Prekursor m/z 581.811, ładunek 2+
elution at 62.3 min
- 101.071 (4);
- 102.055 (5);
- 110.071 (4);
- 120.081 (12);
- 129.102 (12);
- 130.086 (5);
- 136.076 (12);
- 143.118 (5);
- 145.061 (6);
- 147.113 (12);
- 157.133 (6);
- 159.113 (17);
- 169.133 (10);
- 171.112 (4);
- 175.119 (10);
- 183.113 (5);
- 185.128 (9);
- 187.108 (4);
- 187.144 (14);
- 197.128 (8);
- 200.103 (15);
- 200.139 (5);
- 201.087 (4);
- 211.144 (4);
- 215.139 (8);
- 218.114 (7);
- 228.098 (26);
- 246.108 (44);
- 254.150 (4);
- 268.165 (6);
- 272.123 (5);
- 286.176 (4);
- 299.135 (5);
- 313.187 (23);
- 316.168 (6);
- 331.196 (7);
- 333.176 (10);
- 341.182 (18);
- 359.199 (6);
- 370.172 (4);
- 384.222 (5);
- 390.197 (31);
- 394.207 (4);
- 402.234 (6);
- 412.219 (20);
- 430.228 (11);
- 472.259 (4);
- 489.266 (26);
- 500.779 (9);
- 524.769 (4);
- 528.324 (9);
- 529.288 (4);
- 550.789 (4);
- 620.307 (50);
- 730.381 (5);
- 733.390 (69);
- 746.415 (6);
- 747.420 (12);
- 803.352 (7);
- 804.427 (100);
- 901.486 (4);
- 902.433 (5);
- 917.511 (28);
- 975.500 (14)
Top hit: SGTLAIMVGGEK
Reliability: 99%
Other possibilities: none found
Modifications: none
Calculated mass: 1161.6064 Da
Organism: Marchantia polymorpha
Observed mass: 1161.607 Da
Fragment annotation:
102.055  Imm-E
129.102  y1-H2O
130.086  y1-NH3
145.061  b2
147.113  y1
157.133  int. LA-CO
185.128  int. LA
187.144  int. TL-CO
197.128  int. TL-H2O
215.139  int. TL
218.114  a3
228.098  b3-H2O
246.108  b3
268.165  int. TLA-H2O
286.176  int. TLA
316.168  int. AIM
333.176  y3
341.182  b4-H2O
390.197  y4
394.207  y8-NH3²⁺
402.234  a5
412.219  b5-H2O
430.228  b5
489.266  y5
500.779  y10-H2O²⁺
529.288  y11-H2O²⁺
620.307  y6
733.390  y7
804.427  y8
917.511  y9

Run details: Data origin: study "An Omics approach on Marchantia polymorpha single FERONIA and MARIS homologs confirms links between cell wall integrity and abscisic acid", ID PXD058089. The material is from Marchantia polymorpha. Sample conditions: run type: fraction series; material: thallus with rhizoids; pooled conditions: Tak-1, Tak-2, Mpfer-1, Mpmri-1; extract: strong cation exchange fractionation; fraction: SCX fraction 7. Enzyme: trypsin. Peptides were fragmented with HCD and the spectra were recorded on Q Exactive Plus.